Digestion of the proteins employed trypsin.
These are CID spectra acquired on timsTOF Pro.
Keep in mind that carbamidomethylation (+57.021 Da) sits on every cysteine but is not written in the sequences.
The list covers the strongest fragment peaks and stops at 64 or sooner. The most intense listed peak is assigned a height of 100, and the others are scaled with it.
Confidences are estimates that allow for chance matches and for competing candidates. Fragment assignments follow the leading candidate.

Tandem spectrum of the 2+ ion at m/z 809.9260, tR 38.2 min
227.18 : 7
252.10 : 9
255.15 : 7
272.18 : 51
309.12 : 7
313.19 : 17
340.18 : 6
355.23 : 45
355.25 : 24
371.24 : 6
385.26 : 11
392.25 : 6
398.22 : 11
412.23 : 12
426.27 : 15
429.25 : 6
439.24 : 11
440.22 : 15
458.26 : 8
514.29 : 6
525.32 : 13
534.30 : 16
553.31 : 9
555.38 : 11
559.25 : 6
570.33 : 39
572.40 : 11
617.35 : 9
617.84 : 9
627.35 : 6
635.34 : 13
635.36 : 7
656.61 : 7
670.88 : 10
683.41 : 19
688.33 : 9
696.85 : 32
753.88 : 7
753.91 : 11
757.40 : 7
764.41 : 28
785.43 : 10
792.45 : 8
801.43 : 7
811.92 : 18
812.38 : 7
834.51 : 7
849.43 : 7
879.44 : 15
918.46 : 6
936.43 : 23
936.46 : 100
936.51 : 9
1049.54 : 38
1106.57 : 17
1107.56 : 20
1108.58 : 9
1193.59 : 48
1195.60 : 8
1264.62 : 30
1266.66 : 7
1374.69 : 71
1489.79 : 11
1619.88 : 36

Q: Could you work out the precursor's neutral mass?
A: A neutral mass of 1617.837 Da follows from (m/z − 1.00728) × 2.

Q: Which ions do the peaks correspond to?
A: 227.18: b2, 255.15: y2-NH3, 272.18: y2, 355.23: b3, 371.24: y3, 426.27: b4, 440.22: y7²⁺, 534.30: y4, 553.31: b6-NH3, 570.33: b6, 617.35: y5-H2O, 635.36: y5, 683.41: b7, 688.33: y13-NH3²⁺, 696.85: y13²⁺, 764.41: y6, 801.43: prec-NH3²⁺, 879.44: y7, 936.43: y8, 1049.54: y9, 1106.57: y10, 1107.56: y10 isotope, 1193.59: y11, 1264.62: y12, 1374.69: y13-H2O

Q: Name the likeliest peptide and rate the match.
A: ILQASGIGDETYVPR
Probability: 0.99